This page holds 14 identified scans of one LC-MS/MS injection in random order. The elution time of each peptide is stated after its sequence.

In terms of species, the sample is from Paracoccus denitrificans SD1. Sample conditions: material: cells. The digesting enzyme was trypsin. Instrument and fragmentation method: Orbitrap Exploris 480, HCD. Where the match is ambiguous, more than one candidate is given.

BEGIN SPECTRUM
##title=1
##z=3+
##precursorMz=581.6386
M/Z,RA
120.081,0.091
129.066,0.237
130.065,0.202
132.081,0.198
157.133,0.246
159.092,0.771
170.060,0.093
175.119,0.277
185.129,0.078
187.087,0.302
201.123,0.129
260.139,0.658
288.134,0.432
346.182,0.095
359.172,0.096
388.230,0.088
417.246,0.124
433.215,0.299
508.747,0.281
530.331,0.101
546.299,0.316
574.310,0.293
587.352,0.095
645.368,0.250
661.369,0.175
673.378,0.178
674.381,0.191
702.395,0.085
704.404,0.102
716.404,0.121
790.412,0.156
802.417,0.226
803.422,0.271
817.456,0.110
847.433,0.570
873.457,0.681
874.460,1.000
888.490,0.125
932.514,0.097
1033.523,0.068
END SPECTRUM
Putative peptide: AINDNDLVATAVLSGNR
How sure: 99%
Next best: nothing close
What each peak is: 175.119 = y1; 346.182 = y3; 433.215 = y4; 546.299 = y5; 645.368 = y6; 716.404 = y7; 817.456 = y8; 888.490 = y9; 185.129 = b2; 157.133 = a2
Likely interfering peptide: TWAEVWAAAR (2+, m/z 580.80): 288.134 = b2; 359.172 = b3; 388.230 = y4; 574.310 = y5; 673.378 = y6; 802.417 = y7; 873.457 = y8
Recorded at 66.4 min

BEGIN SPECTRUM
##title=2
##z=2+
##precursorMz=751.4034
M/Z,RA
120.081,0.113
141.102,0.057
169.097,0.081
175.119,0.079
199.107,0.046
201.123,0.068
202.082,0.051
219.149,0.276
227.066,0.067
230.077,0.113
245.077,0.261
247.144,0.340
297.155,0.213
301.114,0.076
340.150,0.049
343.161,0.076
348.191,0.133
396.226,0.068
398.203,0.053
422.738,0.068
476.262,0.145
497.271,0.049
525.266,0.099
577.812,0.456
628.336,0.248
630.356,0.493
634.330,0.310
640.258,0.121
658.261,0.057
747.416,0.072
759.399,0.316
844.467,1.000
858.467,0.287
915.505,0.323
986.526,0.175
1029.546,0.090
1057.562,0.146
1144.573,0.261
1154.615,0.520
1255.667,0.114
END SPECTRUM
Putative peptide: FVTPAQVEPGLTSR
How sure: 99%
Next best: nothing close
What each peak is: 175.119 = y1; 630.356 = y6; 759.399 = y7; 858.467 = y8; 986.526 = y9; 1057.562 = y10; 1154.615 = y11; 577.812 = y11++; 1255.667 = y12; 628.336 = y12++; 247.144 = b2; 348.191 = b3; 219.149 = a2; 141.102 = internal PA-CO; 169.097 = internal PA; 199.107 = internal TP; 201.123 = internal VT; 297.155 = internal PAQ; 396.226 = internal PAQV; 398.203 = internal TPAQ; 525.266 = internal PAQVE; 120.081 = imm F
Recorded at 52.7 min

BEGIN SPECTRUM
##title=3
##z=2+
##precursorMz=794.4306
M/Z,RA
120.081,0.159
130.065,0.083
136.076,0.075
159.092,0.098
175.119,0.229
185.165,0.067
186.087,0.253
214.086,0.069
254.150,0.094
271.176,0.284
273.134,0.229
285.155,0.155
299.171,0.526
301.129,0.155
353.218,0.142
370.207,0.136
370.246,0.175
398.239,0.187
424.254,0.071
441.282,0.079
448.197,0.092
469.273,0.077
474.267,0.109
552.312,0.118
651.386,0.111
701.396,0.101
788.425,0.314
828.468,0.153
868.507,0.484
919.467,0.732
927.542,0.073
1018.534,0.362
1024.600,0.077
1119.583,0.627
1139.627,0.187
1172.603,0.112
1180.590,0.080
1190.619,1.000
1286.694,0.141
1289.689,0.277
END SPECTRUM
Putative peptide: GGALVATVMSNLGLER
How sure: 99%
Next best: nothing close
What each peak is: 175.119 = y1; 474.267 = y4; 701.396 = y6; 788.425 = y7; 919.467 = y8; 1018.534 = y9; 1119.583 = y10; 1190.619 = y11; 1289.689 = y12; 186.087 = b3; 299.171 = b4; 398.239 = b5; 469.273 = b6; 1172.603 = y11-H2O; 552.312 = b7-H2O; 651.386 = b8-H2O; 271.176 = a4; 370.246 = a5; 441.282 = a6; 285.155 = internal NLG
Recorded at 97.8 min

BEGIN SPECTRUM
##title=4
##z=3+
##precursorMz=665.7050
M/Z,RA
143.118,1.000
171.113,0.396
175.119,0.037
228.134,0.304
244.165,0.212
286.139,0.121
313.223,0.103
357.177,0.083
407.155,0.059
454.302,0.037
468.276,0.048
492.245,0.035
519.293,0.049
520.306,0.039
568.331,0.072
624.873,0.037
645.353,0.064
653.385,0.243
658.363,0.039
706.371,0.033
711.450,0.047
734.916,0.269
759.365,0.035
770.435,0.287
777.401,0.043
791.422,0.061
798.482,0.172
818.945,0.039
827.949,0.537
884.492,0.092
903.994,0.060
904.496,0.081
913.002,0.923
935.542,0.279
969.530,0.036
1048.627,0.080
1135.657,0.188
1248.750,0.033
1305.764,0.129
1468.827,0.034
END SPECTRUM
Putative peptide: AVGLDAYGLSIHSTRPIPK
How sure: 99%
Next best: nothing close
What each peak is: 244.165 = y2; 454.302 = y4; 711.450 = y6; 798.482 = y7; 935.542 = y8; 468.276 = y8++; 1048.627 = y9; 1135.657 = y10; 568.331 = y10++; 1248.750 = y11; 624.873 = y11++; 1305.764 = y12; 653.385 = y12++; 1468.827 = y13; 734.916 = y13++; 770.435 = y14++; 827.949 = y15++; 884.492 = y16++; 913.002 = y17++; 171.113 = b2; 228.134 = b3; 818.945 = y15-H2O++; 903.994 = y17-H2O++; 904.496 = y17-NH3++; 143.118 = a2; 286.139 = internal GLD; 357.177 = internal GLDA; 407.155 = internal DAYG
Recorded at 55.8 min

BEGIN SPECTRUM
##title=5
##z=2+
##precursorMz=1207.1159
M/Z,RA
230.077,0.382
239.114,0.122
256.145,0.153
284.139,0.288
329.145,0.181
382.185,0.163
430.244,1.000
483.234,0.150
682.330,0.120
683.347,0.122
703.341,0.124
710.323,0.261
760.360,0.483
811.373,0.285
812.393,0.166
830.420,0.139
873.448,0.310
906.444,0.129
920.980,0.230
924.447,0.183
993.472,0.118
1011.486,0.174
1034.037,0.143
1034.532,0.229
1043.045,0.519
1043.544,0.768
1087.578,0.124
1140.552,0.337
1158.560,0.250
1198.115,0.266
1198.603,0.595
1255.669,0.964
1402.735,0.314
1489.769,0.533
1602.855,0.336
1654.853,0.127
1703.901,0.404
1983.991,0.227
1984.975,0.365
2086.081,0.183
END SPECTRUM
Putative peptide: DNVPFHTLSFPATIIGSGEPWK
How sure: 99%
Next best: nothing close
What each peak is: 430.244 = y3; 703.341 = y6; 760.360 = y7; 873.448 = y8; 1087.578 = y10; 1255.669 = y12; 1402.735 = y13; 1489.769 = y14; 1602.855 = y15; 1703.901 = y16; 920.980 = y17++; 1043.045 = y19++; 230.077 = b2; 329.145 = b3; 710.323 = b6; 811.373 = b7; 924.447 = b8; 1011.486 = b9; 1158.560 = b10; 1983.991 = b19; 1034.037 = y19-H2O++; 1034.532 = y19-NH3++; 906.444 = b8-H2O; 993.472 = b9-H2O; 1140.552 = b10-H2O; 682.330 = a6; 1198.115 = precursor-H2O++; 1198.603 = precursor-NH3++; 239.114 = internal HT; 256.145 = internal PW-CO; 284.139 = internal PW; 382.185 = internal PFH; 483.234 = internal PFHT; 683.347 = internal PFHTLS; 1043.544 = y19++ M+1
Recorded at 98.8 min

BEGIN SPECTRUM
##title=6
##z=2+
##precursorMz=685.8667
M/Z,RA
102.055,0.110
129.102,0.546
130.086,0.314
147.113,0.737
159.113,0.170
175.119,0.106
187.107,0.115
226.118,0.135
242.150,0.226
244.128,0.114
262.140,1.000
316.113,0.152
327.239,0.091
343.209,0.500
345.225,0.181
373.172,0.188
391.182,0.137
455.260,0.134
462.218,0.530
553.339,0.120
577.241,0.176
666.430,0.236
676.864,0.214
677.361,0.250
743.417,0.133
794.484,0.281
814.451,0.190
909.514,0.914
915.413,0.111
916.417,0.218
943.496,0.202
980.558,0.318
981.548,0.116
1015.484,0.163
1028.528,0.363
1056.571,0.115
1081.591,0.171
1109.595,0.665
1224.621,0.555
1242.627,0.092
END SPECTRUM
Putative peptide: SVRPLLQDAEDK
How sure: 99%
Next best: nothing close
What each peak is: 147.113 = y1; 262.140 = y2; 391.182 = y3; 462.218 = y4; 577.241 = y5; 1028.528 = y9; 187.107 = b2; 343.209 = b3; 666.430 = b6; 794.484 = b7; 909.514 = b8; 455.260 = b8++; 980.558 = b9; 1109.595 = b10; 1224.621 = b11; 129.102 = y1-H2O; 130.086 = y1-NH3; 244.128 = y2-H2O; 373.172 = y3-H2O; 159.113 = a2; 676.864 = precursor-H2O++; 242.150 = internal LQ; 102.055 = imm E; 677.361 = precursor-H2O++ M+1
Likely interfering peptide: ADEIEAAGVQNVR (2+, m/z 686.34): 175.119 = y1; 316.113 = b3; 743.417 = y7; 814.451 = y8; 943.496 = y9
Recorded at 30.5 min

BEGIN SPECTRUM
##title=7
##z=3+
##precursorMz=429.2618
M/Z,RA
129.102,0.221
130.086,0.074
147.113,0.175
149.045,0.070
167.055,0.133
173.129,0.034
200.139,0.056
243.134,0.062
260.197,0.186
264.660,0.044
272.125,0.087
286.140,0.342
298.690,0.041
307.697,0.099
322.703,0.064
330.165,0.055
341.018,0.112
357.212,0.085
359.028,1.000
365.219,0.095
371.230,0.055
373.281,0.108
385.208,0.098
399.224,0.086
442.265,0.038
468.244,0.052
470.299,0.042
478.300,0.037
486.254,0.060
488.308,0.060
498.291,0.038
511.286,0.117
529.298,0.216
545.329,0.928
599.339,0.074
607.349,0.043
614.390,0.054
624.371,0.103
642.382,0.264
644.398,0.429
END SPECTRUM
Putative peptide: AKLESLVGDLIK
How sure: 99%
Next best: nothing close
What each peak is: 147.113 = y1; 260.197 = y2; 373.281 = y3; 488.308 = y4; 545.329 = y5; 644.398 = y6; 322.703 = y6++; 200.139 = b2; 442.265 = b4; 529.298 = b5; 642.382 = b6; 371.230 = b7++; 129.102 = y1-H2O; 130.086 = y1-NH3; 470.299 = y4-H2O; 511.286 = b5-H2O; 624.371 = b6-H2O; 614.390 = a6; 243.134 = internal LE; 272.125 = internal VGD; 286.140 = internal GDL; 330.165 = internal LES; 357.212 = internal SLVG; 385.208 = internal LVGD; 399.224 = internal GDLI
Recorded at 77.3 min

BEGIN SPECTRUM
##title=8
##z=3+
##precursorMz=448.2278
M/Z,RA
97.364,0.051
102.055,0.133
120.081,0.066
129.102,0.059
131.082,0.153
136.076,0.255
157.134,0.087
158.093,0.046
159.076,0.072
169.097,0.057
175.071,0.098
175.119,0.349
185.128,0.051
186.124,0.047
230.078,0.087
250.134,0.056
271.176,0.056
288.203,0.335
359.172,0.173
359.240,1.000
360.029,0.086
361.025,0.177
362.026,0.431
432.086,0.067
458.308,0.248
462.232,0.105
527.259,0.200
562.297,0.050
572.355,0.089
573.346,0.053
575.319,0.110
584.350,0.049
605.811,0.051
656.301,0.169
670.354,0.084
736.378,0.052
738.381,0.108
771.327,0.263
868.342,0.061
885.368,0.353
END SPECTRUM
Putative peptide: DSRPAEDNVAIR
How sure: 99%
Next best: nothing close
What each peak is: 175.119 = y1; 288.203 = y2; 359.240 = y3; 458.308 = y4; 572.355 = y5; 527.259 = b5; 656.301 = b6; 771.327 = b7; 885.368 = b8; 158.093 = y1-NH3; 271.176 = y2-NH3; 670.354 = y6-NH3; 562.297 = y10-NH3++; 605.811 = y11-NH3++; 868.342 = b8-NH3; 175.071 = a2; 157.134 = internal AI-CO; 169.097 = internal PA; 185.128 = internal AI; 230.078 = internal DN; 102.055 = imm E
Recorded at 19.3 min

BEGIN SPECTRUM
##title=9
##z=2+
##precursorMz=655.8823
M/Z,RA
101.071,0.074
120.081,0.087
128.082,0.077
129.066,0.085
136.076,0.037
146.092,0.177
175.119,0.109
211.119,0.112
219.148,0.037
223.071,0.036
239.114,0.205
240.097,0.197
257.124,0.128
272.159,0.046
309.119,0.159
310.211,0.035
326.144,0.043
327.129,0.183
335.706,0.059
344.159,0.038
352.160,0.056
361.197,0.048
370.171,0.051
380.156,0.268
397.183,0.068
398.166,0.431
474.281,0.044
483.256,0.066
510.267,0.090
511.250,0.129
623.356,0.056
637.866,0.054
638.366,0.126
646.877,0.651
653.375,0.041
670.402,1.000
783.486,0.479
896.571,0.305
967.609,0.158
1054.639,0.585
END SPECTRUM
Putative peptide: QQSAIIPVLWR
How sure: 99%
Next best: nothing close
What each peak is: 175.119 = y1; 361.197 = y2; 474.281 = y3; 670.402 = y5; 335.706 = y5++; 783.486 = y6; 896.571 = y7; 967.609 = y8; 1054.639 = y9; 257.124 = b2; 344.159 = b3; 653.375 = y5-NH3; 239.114 = b2-H2O; 240.097 = b2-NH3; 326.144 = b3-H2O; 327.129 = b3-NH3; 397.183 = b4-H2O; 398.166 = b4-NH3; 510.267 = b5-H2O; 511.250 = b5-NH3; 623.356 = b6-H2O; 101.071 = a1; 646.877 = precursor-H2O++; 272.159 = internal SAI; 310.211 = internal IPV
Recorded at 83.8 min

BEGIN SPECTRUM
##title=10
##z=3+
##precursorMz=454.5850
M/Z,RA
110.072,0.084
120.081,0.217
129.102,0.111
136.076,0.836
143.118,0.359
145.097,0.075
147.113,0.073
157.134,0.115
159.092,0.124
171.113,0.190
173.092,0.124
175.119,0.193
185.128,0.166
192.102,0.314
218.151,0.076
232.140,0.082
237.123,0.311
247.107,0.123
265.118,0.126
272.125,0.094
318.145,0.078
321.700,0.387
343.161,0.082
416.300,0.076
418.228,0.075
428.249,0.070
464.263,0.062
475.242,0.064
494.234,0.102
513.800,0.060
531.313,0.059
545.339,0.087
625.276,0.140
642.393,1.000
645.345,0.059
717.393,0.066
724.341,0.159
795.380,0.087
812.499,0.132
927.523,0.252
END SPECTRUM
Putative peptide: YTAVDGIPELKR
How sure: 99%
Next best: nothing close
What each peak is: 175.119 = y1; 416.300 = y3; 545.339 = y4; 642.393 = y5; 321.700 = y5++; 812.499 = y7; 927.523 = y8; 464.263 = y8++; 513.800 = y9++; 265.118 = b2; 247.107 = b2-H2O; 318.145 = b3-H2O; 237.123 = a2; 143.118 = internal AV-CO; 145.097 = internal TA-CO; 171.113 = internal AV; 173.092 = internal TA; 272.125 = internal VDG; 343.161 = internal AVDG; 136.076 = imm Y
Recorded at 45.4 min

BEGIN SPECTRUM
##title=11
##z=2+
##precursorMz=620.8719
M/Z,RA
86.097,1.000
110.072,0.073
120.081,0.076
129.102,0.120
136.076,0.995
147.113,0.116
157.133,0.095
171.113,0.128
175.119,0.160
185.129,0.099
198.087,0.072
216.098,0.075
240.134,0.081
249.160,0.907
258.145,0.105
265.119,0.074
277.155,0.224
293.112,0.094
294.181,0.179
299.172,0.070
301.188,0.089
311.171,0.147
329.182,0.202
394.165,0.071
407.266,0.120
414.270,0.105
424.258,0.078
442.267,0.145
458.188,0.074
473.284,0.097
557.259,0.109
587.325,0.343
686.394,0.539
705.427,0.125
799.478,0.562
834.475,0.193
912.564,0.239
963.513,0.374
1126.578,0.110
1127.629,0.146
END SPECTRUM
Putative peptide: IGSALLVNGAGLR
How sure: 99%
Next best: nothing close
What each peak is: 175.119 = y1; 473.284 = y5; 587.325 = y6; 686.394 = y7; 799.478 = y8; 912.564 = y9; 171.113 = b2; 258.145 = b3; 329.182 = b4; 442.267 = b5; 240.134 = b3-H2O; 311.171 = b4-H2O; 424.258 = b5-H2O; 301.188 = a4; 414.270 = a5; 157.133 = internal AL-CO; 185.129 = internal AL; 198.087 = internal GSA-H2O; 216.098 = internal GSA; 299.172 = internal GAGL; 86.097 = imm L/I
Likely interfering peptide: LYEEAQVIFK (2+, m/z 620.33): 147.113 = y1; 277.155 = b2; 294.181 = y2; 407.266 = y3; 705.427 = y6; 834.475 = y7; 963.513 = y8; 1126.578 = y9
Recorded at 58.5 min

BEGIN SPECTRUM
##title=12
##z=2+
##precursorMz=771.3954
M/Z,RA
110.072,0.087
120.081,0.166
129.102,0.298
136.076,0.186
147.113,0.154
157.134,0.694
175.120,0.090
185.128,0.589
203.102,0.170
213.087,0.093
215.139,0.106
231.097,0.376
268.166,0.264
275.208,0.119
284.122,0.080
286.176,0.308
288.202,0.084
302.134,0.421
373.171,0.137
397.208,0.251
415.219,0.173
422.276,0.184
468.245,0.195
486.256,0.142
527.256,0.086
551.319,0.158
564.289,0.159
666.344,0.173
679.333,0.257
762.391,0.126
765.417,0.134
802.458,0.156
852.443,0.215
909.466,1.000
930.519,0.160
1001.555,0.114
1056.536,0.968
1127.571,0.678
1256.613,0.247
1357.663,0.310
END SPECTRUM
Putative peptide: ALTEAFGSVDEFKK
How sure: 99%
Next best: nothing close
What each peak is: 147.113 = y1; 275.208 = y2; 422.276 = y3; 551.319 = y4; 666.344 = y5; 765.417 = y6; 852.443 = y7; 909.466 = y8; 1056.536 = y9; 1127.571 = y10; 564.289 = y10++; 1256.613 = y11; 1357.663 = y12; 679.333 = y12++; 185.128 = b2; 286.176 = b3; 415.219 = b4; 486.256 = b5; 129.102 = y1-H2O; 268.166 = b3-H2O; 397.208 = b4-H2O; 468.245 = b5-H2O; 157.134 = a2; 762.391 = precursor-H2O++; 203.102 = internal TE-CO; 213.087 = internal TE-H2O; 215.139 = internal LT; 231.097 = internal TE; 284.122 = internal TEA-H2O; 302.134 = internal TEA; 120.081 = imm F
Recorded at 53.6 min

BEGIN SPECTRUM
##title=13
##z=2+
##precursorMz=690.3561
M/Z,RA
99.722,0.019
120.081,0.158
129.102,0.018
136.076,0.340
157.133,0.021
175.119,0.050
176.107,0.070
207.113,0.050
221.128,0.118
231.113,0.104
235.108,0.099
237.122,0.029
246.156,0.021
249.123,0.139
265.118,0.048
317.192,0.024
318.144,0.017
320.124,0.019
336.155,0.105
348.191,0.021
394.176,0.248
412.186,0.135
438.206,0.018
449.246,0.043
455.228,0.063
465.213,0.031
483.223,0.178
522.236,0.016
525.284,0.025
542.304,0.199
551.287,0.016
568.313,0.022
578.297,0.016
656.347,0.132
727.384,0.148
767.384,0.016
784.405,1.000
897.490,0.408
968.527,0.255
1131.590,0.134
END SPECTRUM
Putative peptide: FTYAIGANPQAAR
How sure: 99%
Next best: nothing close
What each peak is: 175.119 = y1; 246.156 = y2; 317.192 = y3; 542.304 = y5; 656.347 = y6; 727.384 = y7; 784.405 = y8; 897.490 = y9; 449.246 = y9++; 968.527 = y10; 1131.590 = y11; 249.123 = b2; 412.186 = b3; 483.223 = b4; 767.384 = y8-NH3; 231.113 = b2-H2O; 394.176 = b3-H2O; 465.213 = b4-H2O; 578.297 = b5-H2O; 221.128 = a2; 455.228 = a4; 207.113 = internal YA-CO; 235.108 = internal YA; 237.122 = internal TY-CO; 265.118 = internal TY; 318.144 = internal TYA-H2O; 336.155 = internal TYA; 348.191 = internal YAI; 120.081 = imm F; 136.076 = imm Y
Recorded at 42.1 min

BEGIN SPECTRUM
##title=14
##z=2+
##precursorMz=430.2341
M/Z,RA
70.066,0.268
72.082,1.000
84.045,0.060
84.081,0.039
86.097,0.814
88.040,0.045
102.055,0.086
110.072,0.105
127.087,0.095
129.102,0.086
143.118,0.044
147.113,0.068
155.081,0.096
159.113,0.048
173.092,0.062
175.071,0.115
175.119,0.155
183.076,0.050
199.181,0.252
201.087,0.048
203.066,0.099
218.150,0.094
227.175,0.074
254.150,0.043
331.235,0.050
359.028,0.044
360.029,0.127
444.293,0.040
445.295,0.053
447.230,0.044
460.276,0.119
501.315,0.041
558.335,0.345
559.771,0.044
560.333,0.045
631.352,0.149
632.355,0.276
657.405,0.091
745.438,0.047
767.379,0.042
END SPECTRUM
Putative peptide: DSVGNVLR
How sure: 98%
Next best: nothing close
What each peak is: 175.119 = y1; 501.315 = y4; 558.335 = y5; 657.405 = y6; 203.066 = b2; 88.040 = a1; 175.071 = a2; 72.082 = imm V; 86.097 = imm L/I
Recorded at 27.7 min